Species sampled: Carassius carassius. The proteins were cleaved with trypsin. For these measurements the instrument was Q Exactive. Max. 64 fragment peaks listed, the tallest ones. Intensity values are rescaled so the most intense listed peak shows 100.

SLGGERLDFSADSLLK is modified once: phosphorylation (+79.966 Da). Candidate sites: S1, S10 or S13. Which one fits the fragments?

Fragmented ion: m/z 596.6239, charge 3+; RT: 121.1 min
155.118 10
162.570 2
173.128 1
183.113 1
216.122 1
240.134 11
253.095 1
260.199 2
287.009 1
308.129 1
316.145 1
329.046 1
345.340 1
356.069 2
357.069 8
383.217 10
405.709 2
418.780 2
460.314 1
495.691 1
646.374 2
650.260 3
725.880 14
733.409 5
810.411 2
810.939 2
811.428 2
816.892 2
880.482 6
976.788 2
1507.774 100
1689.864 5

Compatible with y13++ at 725.880, y8 at 880.482 and y14 at 1507.774: S1. Not compatible: S10. Modification at S1 explains y13++ at 725.880, y8 at 880.482 and y14 at 1507.774; modification at S13 does not. S1 bears the modification, and the peptide is S[+79.9663]LGGERLDFSADSLLK.

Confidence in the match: 0.99
Explained peaks: 260.199 y2; 460.314 y4; 646.374 y6; 733.409 y7; 880.482 y8; 725.880 y13++; 1507.774 y14; 810.939 y15++; 183.113 b2-H3PO4; 240.134 b3-H3PO4; 810.411 b8-H3PO4; 405.709 b8-H3PO4++; 253.095 a2